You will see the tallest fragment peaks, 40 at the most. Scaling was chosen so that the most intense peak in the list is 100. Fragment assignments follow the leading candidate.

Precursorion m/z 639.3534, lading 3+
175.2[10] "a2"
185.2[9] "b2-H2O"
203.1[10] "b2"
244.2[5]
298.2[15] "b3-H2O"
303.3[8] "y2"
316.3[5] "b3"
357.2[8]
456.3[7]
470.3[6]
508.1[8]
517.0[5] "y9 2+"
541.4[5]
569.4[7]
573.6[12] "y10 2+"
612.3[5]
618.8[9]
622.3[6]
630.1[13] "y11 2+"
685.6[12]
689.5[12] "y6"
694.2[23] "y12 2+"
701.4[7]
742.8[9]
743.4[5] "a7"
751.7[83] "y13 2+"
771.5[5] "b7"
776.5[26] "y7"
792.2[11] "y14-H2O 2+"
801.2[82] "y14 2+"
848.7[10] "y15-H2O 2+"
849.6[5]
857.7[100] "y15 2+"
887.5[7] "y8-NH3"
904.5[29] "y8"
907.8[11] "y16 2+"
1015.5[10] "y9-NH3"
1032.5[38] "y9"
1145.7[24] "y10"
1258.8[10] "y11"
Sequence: TTLVDQLLQQSGTLDRK
Probability correct: 0.99
Modified residues: none
Theoretical neutral mass: 1915.0375 Da
Error: +0.5 ppm
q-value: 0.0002
Precursor neutral mass: 1915.038 Da

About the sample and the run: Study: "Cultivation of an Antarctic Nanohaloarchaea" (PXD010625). The sample: run type: fraction series; organism: Candidatus Nanohaloarchaeum antarcticus with Halorubrum lacusprofundi (enrichment co-culture); material: cells (whole cell protein extract); extract: SDS-PAGE gel slice, in-gel trypsin digest; fraction: gel slice 52-95 kDa. Cleaved with trypsin. These spectra were measured on Orbitrap Fusion Lumos. Fragment m/z values are accurate only to about 0.5.